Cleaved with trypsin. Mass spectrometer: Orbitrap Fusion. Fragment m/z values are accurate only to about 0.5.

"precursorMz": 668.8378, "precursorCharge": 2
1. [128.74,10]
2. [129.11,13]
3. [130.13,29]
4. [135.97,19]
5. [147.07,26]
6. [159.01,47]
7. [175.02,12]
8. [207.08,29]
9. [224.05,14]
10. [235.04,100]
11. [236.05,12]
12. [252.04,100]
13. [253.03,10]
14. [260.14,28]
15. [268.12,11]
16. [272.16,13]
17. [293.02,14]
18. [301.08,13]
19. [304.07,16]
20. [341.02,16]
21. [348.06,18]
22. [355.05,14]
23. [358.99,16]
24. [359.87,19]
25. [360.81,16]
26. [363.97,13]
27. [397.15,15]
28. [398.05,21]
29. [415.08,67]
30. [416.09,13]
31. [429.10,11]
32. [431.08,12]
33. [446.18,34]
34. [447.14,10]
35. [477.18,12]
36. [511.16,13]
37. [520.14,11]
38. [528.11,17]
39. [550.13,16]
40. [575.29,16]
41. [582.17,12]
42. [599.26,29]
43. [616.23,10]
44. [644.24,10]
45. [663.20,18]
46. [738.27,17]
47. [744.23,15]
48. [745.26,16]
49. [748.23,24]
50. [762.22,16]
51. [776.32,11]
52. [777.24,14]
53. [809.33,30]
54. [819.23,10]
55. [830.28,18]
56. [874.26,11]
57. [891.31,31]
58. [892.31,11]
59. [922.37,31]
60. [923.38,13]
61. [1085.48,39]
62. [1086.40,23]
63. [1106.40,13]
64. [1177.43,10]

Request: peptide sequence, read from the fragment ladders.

Charge 2+ and m/z 668.8378 put the neutral mass of the precursor at 1335.661 Da.

y-ion ladder, read starting at the C-terminus, from H2O plus a proton (19.018):
y1 147.07: +128.05 = K/Q
y2 260.14: +113.07 = L/I
y3 446.18: +186.04 = W
y4 575.29: +129.11 = E
y5 738.27: +162.98 = Y
y6 809.33: +71.06 = A
y7 922.37: +113.04 = L/I
y8 1085.48: +163.11 = Y
Step from the last y ion to MH+: 251.19 = a mass that would fit H + N

b series from the N-terminal end, starting value H+ (1.007):
b2 252.04: +251.03 = a mass that would fit H + N
b3 415.08: +163.04 = Y
b4 528.11: +113.03 = L/I
b5 599.26: +71.15 = A
b6 762.22: +162.96 = Y
b7 891.31: +129.09 = E
Difference between MH+ less water and the last b ion: 427.35 = a gap, left open

Putting the steps together: <gap 251.03>YLAYEWL(K/Q). This is not a full sequence. Leu and Ile weigh the same, so both are written L.

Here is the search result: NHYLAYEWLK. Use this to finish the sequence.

251.03 = NH (calculated 251.102)
The peptide's calculated mass is 1335.661 Da.

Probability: 0.99
Annotated peaks: y_1-H2O = 129.11; imm Y = 135.97; y_1 = 147.07; imm W = 159.01; a_2 = 224.05; b_2-NH3 = 235.04; b_2 = 252.04; y_2 = 260.14; b_3-H2O = 397.15; b_3-NH3 = 398.05; b_3 = 415.08; b_3 M+1 = 416.09; y_3 = 446.18; y_3 M+1 = 447.14; b_4-NH3 = 511.16; b_4 = 528.11; y_4 = 575.29; b_5-NH3 = 582.17; b_5 = 599.26; y_5 = 738.27; b_6-H2O = 744.23; b_6-NH3 = 745.26; b_6 = 762.22; y_6 = 809.33; b_7-NH3 = 874.26; b_7 = 891.31; b_7 M+1 = 892.31; y_7 = 922.37; y_7 M+1 = 923.38; y_8 = 1085.48; y_8 M+1 = 1086.40